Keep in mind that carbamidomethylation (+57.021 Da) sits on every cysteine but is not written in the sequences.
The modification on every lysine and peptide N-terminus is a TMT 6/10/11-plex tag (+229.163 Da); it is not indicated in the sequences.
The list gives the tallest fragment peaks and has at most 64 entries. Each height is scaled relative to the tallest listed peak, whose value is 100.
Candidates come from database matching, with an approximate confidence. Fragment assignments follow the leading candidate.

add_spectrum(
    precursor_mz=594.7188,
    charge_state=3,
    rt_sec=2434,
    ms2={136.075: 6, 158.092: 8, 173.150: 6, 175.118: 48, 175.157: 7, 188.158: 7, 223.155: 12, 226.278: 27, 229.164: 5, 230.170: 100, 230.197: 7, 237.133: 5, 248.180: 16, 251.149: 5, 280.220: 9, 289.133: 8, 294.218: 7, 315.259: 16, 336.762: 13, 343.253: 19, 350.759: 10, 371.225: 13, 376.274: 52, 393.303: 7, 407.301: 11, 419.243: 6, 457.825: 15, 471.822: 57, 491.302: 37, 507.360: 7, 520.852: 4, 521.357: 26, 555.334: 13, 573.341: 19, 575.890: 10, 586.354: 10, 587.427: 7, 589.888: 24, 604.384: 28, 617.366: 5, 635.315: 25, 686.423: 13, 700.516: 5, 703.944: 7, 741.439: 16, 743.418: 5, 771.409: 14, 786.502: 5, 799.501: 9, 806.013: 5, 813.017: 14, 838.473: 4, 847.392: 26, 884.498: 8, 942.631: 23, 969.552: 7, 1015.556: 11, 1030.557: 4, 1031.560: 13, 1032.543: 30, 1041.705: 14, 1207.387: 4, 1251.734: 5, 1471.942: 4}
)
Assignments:
- y1, 376.274
- y2, 491.302
- y3, 604.384
- y4, 741.439
- y4++, 371.225
- y6, 969.552
- b1, 587.427
- b1++, 294.218
- b2, 700.516
- b2++, 350.759
- b3++, 407.301
- b4, 942.631
- b4++, 471.822
- b5, 1041.705
- b5++, 521.357
- b6++, 589.888
- b8++, 703.944
- tag ion, 230.170
Proposed peptide: KILEVHIDK (0.99)
Modified residues: only the fixed ones; Calculated monoisotopic mass: 1781.1383 Da; Mass error: -2.1 ppm; Cleavages seen: 8 of 8; Observed mass: 1781.135 Da; Stretches of unproven order: none

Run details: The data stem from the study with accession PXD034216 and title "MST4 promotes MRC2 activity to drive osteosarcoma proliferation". Species of origin: Homo sapiens. Sample conditions: strain: SaOS-2; material: osteosarcoma cells; tmt mix: MST4 overexpression and empty vector control, three replicates each. Protease used: trypsin. The measurements used Orbitrap Fusion as the mass spectrometer and HCD for fragmentation.